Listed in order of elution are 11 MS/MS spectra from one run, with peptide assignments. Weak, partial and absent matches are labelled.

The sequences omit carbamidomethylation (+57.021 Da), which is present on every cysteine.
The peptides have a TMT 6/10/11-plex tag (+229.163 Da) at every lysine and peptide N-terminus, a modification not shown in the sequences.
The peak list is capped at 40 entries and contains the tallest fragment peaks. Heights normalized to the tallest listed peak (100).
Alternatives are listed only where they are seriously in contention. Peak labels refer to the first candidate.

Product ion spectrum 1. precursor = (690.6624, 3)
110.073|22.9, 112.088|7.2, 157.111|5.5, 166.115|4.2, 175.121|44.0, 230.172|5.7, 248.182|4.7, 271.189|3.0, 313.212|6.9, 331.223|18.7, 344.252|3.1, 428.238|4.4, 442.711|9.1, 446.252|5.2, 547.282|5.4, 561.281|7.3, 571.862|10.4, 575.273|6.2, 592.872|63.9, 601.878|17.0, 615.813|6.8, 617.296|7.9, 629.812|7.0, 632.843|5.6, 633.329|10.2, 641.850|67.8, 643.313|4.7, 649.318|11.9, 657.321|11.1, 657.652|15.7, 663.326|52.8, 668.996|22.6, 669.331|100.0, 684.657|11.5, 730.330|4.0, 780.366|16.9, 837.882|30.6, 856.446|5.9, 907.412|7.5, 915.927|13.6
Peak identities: H immonium 110.073, R-NH3 immonium 112.088, y1-H2O 157.111, y2++ 166.115, y1 175.121, intact tag 230.172, y2-H2O 313.212, y2 331.223, y3-H2O 428.238, y6++ 442.711, y3 446.252, y4 561.281, y8++ 575.273, precursor-CH4SO+++ 668.996, precursor-CH4SO+++ M+1 669.331, precursor-NH3+++ 684.657, y5-NH3 730.330, b5-CH4SO 856.446
Suggested sequence: RM(ox)EEEQHHWDDRR via the M+1 peak
Match confidence: good
Modifications: oxidation on M2
Cleavages seen: 6 of 12
Protein's organism: Homo sapiens

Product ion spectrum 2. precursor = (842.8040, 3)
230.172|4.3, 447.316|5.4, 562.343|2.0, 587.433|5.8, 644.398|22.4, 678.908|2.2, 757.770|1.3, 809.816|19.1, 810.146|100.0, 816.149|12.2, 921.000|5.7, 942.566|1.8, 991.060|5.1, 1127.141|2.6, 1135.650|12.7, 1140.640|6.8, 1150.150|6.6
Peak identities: intact tag 230.172, y2 447.316, y3 562.343, b1 587.433, y7++ 644.398, y8-H3PO4++ 678.908, precursor-H3PO4+++ 809.816, precursor-H3PO4+++ M+1 810.146, y12-H3PO4++ 921.000, b4 942.566, b11-H3PO4++ 991.060, b6-H3PO4 1140.640
Suggested sequence: KPEEES(ph)PRKDDAK via the M+1 peak
Match confidence: good
Modifications: phosphorylation on S6
Cleavages seen: 5 of 12
Protein's organism: Homo sapiens

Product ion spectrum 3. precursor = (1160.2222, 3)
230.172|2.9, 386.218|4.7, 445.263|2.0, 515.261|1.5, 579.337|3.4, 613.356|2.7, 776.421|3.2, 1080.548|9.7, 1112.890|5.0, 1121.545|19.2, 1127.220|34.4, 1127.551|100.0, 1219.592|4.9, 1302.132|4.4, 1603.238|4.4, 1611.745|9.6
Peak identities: intact tag 230.172, y3 386.218, b3 445.263, y4 515.261, y7++ 579.337, b5 613.356, b6 776.421, y17-H3PO4++ 1080.548, b11 1219.592, y22-H3PO4++ 1302.132
Suggested sequence: TGGPAYGPSSDVS(ph)TASETESEKREEPNR via the M+2 peak
Match confidence: speculative
Not ruled out: TGGPAYGPSSDVSTAS(ph)ETESEKREEPNR via the M+2 peak (speculative); TGGPAYGPSSDVSTASETES(ph)EKREEPNR via the M+2 peak (speculative); TGGPAYGPSSDVSTASET(ph)ESEKREEPNR via the M+2 peak (speculative)
Localization is not certain.

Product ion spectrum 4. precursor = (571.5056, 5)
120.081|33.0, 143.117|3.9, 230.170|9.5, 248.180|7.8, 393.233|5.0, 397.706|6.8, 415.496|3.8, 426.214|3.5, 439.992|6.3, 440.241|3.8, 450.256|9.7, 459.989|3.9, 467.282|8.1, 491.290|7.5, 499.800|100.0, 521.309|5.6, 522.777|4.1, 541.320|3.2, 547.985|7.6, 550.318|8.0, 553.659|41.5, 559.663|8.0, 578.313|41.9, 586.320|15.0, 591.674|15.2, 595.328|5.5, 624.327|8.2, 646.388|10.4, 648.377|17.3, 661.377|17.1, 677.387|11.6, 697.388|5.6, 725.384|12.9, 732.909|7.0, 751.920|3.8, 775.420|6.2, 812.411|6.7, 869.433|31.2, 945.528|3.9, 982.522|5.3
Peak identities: F immonium 120.081, intact tag 230.170, b1 393.233, b2 450.256, y7-NH3++ 491.290, y7++ 499.800, y8-H3PO4++ 541.320, a3 550.318, b3 578.313, y14+++ 586.320, y15+++ 624.327, y10-H3PO4++ 646.388, y4 648.377, a4 697.388, b4 725.384, b5 812.411, b6 869.433, b7 982.522
Suggested sequence: YGQFSGLNPGGRPIT(ph)PPRNSAK via the M+1 peak
Match confidence: good
Modifications: phosphorylation on T15
Cleavages seen: 10 of 21
Protein's organism: Homo sapiens

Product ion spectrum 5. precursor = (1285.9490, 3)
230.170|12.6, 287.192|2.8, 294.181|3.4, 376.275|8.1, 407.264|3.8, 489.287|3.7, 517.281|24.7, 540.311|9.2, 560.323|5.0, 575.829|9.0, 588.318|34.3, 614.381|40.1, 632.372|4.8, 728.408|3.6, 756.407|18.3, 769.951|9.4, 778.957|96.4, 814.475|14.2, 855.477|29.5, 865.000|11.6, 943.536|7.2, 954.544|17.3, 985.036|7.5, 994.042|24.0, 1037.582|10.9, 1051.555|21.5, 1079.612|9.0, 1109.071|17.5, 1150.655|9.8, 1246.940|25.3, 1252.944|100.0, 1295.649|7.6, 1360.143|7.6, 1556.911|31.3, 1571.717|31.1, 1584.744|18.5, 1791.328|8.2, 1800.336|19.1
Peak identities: intact tag 230.170, b1 287.192, internal-PPV 294.181, y1 376.275, internal-PPVI 407.264, a3 489.287, b3 517.281, y7++ 540.311, a4 560.323, y8++ 575.829, b4 588.318, y3 614.381, y9++ 632.372, a6 728.408, b6 756.407, y12-H2O++ 769.951, y12++ 778.957, y13++ 814.475, b7 855.477, y14++ 865.000, b8 954.544, y16-H2O++ 985.036, y16++ 994.042, b9-H3PO4 1037.582, y17++ 1051.555, y7 1079.612, y18++ 1109.071, y8 1150.655, y22++ 1360.143, y12 1556.911
Suggested sequence: GTEAPAVVT(ph)EEEDDDEETAPPVIAPRPDHTK via the M+2 peak
Match confidence: firm
Modifications: phosphorylation on T9
Cleavages seen: 18 of 30
Protein's organism: Homo sapiens

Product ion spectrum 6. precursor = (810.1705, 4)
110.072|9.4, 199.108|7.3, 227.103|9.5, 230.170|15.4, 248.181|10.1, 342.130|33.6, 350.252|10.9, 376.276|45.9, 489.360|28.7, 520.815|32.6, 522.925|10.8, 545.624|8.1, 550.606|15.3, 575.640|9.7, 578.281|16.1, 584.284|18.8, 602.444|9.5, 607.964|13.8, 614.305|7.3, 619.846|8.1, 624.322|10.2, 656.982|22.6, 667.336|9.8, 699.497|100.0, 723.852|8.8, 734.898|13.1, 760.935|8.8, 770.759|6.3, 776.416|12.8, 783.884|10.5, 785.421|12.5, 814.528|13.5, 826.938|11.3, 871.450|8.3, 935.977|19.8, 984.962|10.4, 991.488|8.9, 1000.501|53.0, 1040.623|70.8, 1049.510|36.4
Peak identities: H immonium 110.072, internal-PE-CO 199.108, internal-PE 227.103, intact tag 230.170, internal-PED 342.130, y4++ 350.252, y1 376.276, y2 489.360, y7++ 520.815, b10+++ 522.925, y3 602.444, b8-H3PO4++ 619.846, b14+++ 656.982, y4 699.497, b10++ 783.884, y5 814.528, b14-H3PO4++ 935.977, b14++ 984.962, b15-H3PO4++ 1000.501, y7 1040.623
Suggested sequence: KVSGDS(ph)SHTETTAEEVPEDPLLK via the M+1 peak
Match confidence: tentative
Not ruled out: KVSGDSS(ph)HTETTAEEVPEDPLLK via the M+1 peak (speculative); KVS(ph)GDSSHTETTAEEVPEDPLLK via the M+1 peak (speculative)
Localization is not certain.
Protein's organism: Homo sapiens

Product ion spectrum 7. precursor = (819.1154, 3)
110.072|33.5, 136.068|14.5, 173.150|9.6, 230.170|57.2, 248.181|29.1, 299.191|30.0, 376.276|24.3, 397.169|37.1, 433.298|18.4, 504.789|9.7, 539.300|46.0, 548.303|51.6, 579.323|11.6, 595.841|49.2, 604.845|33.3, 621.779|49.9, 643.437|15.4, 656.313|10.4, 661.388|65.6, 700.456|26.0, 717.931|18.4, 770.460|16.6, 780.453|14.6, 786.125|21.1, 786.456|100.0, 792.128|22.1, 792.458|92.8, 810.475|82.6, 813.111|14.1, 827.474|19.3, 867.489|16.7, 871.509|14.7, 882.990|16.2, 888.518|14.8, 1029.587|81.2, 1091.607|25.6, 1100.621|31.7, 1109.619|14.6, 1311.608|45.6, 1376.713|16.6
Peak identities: intact tag 230.170, y1 376.276, b1 397.169, y2 433.298, b6-H2O++ 579.323, y4 643.437, y5 700.456, y7 888.518
Suggested sequence: S(ph)PQVKPASTMGMGPLGK via the M+2 peak
Match confidence: fair

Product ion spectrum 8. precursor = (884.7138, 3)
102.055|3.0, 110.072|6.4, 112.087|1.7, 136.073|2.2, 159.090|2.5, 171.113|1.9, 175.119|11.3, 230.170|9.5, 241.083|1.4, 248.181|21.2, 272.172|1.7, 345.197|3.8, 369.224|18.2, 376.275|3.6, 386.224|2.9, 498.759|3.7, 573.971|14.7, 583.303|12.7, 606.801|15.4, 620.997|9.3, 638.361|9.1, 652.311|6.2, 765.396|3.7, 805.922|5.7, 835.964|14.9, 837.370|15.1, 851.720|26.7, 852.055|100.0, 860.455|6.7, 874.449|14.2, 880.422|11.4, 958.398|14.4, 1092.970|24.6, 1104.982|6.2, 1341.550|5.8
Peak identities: E immonium 102.055, R-NH3 immonium 112.087, Y immonium 136.073, W immonium 159.090, y1 175.119, intact tag 230.170, y2 272.172, b1 345.197, y3 369.224, y9-H3PO4++ 498.759, y11-H3PO4++ 606.801, y6-H3PO4 638.361, b4 652.311, b5 765.396, y14-H3PO4++ 837.370, precursor-H3PO4+++ 851.720, precursor-H3PO4+++ M+1 852.055, b6 880.422, b14++ 958.398, b17-H3PO4++ 1092.970, y19-H3PO4++ 1104.982, b9 1341.550
Suggested sequence: DSGYIDCWDSERSDSLS(ph)PPR via the M+1 peak
Match confidence: good
Not ruled out: DSGYIDCWDSERSDS(ph)LSPPR via the M+1 peak (speculative)
Localization is not certain.
Modifications: phosphorylation on S17
Cleavages seen: 9 of 19
Protein's organism: Homo sapiens

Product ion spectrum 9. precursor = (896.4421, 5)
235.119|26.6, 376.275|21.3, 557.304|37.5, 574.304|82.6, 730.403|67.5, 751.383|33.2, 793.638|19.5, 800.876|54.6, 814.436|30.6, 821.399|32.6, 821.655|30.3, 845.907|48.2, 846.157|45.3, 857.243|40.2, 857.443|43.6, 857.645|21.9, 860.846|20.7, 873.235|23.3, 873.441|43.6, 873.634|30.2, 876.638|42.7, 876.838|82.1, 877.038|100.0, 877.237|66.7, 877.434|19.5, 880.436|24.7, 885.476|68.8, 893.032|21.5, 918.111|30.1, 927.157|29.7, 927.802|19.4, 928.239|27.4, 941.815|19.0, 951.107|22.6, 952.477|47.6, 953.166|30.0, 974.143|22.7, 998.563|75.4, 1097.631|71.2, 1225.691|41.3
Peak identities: y5 557.304, b4-H3PO4 574.304, y13++ 730.403, b11-H3PO4++ 800.876, precursor-H3PO4^5 876.638, precursor-H3PO4^5 M+1 876.838, precursor-H3PO4^5 M+2 877.038, precursor-H3PO4^5 M+3 877.237, y8 885.476, y24+++ 927.157, y9 998.563, y10 1097.631, y11 1225.691
Suggested sequence: SSTS(ph)PCGTSKS(ph)PNREWEVLQPAPHQVITNLPEGVR via the M+1 peak
Match confidence: tentative
Not ruled out: SST(ph)SPCGTSKS(ph)PNREWEVLQPAPHQVITNLPEGVR via the M+1 peak (speculative); SS(ph)TSPCGTSKS(ph)PNREWEVLQPAPHQVITNLPEGVR via the M+1 peak (speculative); SSTS(ph)PCGTS(ph)KSPNREWEVLQPAPHQVITNLPEGVR via the M+1 peak (speculative)
Localization is not certain.

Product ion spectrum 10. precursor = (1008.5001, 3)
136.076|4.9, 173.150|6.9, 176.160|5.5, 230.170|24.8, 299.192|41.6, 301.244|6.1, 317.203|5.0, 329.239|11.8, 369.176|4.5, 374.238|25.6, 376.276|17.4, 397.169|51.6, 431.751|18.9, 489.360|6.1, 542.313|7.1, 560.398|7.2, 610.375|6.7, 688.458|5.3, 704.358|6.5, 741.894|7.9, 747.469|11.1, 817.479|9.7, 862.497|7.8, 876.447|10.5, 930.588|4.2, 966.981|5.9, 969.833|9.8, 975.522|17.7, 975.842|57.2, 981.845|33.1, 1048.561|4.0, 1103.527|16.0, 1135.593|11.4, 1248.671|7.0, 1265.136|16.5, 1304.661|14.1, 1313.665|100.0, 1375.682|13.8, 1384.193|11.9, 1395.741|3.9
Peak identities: Y immonium 136.076, intact tag 230.170, a1 369.176, y5++ 374.238, b1 397.169, y6++ 431.751, b4 704.358, y12++ 741.894, y5 747.469, y6 862.497, y16++ 966.981, y8 1048.561, y19++ 1103.527, y9 1135.593, y10 1248.671, y22++ 1265.136, y23-H2O++ 1304.661, y23++ 1313.665, y11 1395.741
Suggested sequence: S(ph)PPLIGSESAYESFLSADDKASGR via the M+1 peak
Match confidence: firm
Modifications: phosphorylation on S1
Cleavages seen: 12 of 23
Protein's organism: Homo sapiens

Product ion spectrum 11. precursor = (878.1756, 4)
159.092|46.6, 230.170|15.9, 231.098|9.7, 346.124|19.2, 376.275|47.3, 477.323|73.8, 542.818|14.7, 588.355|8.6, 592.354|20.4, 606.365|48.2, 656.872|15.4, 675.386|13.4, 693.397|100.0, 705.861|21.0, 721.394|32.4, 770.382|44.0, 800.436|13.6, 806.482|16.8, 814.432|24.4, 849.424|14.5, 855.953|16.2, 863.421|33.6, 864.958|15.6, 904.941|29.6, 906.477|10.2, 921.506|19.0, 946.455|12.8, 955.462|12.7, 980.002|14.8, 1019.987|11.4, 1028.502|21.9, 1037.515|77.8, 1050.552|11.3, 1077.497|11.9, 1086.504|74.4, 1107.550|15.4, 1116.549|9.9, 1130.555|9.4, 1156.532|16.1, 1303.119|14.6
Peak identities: W immonium 159.092, intact tag 230.170, internal-TE 231.098, internal-TED 346.124, y1 376.275, y2 477.323, b6-H3PO4++ 542.818, y3-H2O 588.355, b7-H3PO4++ 592.354, y3 606.365, b8-H3PO4++ 656.872, y4-H2O 675.386, y4 693.397, b8++ 705.861, b9-H3PO4++ 721.394, b9++ 770.382, y5 806.482, b10-H3PO4++ 814.432, b10++ 863.421, b11-H3PO4++ 864.958, b11-H2O++ 904.941, y6 921.506, b12-H2O++ 955.462, b13-H3PO4++ 980.002, b13-H2O++ 1019.987, b14-H3PO4++ 1037.515, y7 1050.552, b14-H2O++ 1077.497, b14++ 1086.504, b15-H3PO4++ 1130.555, b18-H3PO4++ 1303.119
Suggested sequence: GAWKNS(ph)VEEWTTEDWTEDLSETK via the M+1 peak
Match confidence: firm
Modifications: phosphorylation on S6
Cleavages seen: 11 of 22
Protein's organism: Homo sapiens

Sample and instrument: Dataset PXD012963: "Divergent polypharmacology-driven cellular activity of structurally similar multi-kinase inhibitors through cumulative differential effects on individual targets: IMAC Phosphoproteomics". The origin of the sample is Homo sapiens. The sample was digested using trypsin. Mass spectrometer used: Q Exactive.